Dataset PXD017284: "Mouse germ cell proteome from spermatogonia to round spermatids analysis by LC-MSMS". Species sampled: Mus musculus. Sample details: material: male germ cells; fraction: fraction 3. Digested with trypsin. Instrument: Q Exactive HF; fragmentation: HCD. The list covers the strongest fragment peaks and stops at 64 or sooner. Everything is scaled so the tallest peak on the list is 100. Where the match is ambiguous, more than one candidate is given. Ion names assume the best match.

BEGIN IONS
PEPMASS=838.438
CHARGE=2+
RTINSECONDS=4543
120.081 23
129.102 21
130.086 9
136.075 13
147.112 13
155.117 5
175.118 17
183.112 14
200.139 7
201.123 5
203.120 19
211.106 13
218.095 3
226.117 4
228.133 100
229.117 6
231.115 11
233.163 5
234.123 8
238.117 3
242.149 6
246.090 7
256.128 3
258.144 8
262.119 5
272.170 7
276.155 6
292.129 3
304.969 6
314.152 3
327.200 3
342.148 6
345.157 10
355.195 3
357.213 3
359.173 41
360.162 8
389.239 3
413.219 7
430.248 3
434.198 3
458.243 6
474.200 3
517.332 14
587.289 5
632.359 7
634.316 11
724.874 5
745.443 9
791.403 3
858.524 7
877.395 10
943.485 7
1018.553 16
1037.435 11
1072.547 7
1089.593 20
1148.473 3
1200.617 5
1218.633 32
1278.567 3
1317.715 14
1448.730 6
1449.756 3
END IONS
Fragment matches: 129.10 [y1-18]; 130.09 [y1-17]; 147.11 [y1]; 200.14 [a2]; 201.12 [VE-28 internal]; 203.12 [MV-28 internal]; 211.11 [b2-17]; 218.10 [NM-28 internal]; 228.13 [b2]; 229.12 [VE internal]; 231.12 [MV internal]; 246.09 [NM internal]; 258.14 [y2-18]; 276.16 [y2]; 342.15 [b3-17]; 345.16 [NMV internal]; 357.21 [LDK internal]; 359.17 [b3]; 389.24 [y3]; 430.25 [a4]; 458.24 [b4]; 474.20 [NMVE internal]; 517.33 [y4]; 587.29 [b5]; 632.36 [y5]; 724.87 [y12^2]; 745.44 [y6]; 858.52 [y7]; 1018.55 [y8]; 1089.59 [y9]; 1200.62 [y10-18]; 1218.63 [y10]; 1317.72 [y11]; 1448.73 [y12]
Interpretation: LNMVEAC[+57.0215]LLDKLEK
ID confidence: 99%
PTMs: carbamidomethylation on C7; Formula: C72H126N18O23S2; Theoretical neutral mass: 1674.8685 Da; Bond coverage: 12 of 13; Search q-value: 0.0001; Protein: Gamma-interferon-inducible lysosomal thiol reductase (Ifi30, Q9ESY9); Residues: 123-136; Organism: Mus musculus; Stretches of unproven order: L1-N2